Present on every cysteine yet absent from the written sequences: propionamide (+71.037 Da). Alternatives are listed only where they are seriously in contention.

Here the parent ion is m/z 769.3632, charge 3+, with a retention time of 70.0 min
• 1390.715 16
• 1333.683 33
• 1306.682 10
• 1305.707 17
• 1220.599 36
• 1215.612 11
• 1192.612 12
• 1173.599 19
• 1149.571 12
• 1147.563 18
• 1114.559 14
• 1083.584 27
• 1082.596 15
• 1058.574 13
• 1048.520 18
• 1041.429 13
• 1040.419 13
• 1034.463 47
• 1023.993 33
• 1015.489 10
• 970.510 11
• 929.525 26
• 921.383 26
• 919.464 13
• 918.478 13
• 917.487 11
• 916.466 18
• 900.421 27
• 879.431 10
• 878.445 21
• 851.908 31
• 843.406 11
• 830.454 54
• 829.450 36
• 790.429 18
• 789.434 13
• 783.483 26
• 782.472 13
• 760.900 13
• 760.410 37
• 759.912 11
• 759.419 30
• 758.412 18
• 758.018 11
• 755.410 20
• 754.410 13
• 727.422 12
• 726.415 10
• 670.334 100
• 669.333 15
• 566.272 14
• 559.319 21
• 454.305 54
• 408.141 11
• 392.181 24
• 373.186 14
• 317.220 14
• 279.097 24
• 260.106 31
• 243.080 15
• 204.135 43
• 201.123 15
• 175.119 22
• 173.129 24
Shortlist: no peptide assigned

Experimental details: The sample originates from Homo sapiens. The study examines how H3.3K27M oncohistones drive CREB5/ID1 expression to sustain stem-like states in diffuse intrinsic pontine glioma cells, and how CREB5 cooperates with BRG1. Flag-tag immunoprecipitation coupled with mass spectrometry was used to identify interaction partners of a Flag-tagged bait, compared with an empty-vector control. Sample conditions: material: anti-Flag immunoprecipitate from whole-cell lysate; extract: Flag affinity pull-down, SDS-PAGE gel bands. Digestion was done with trypsin. Fragmentation was carried out by HCD, with Q Exactive HF as the instrument.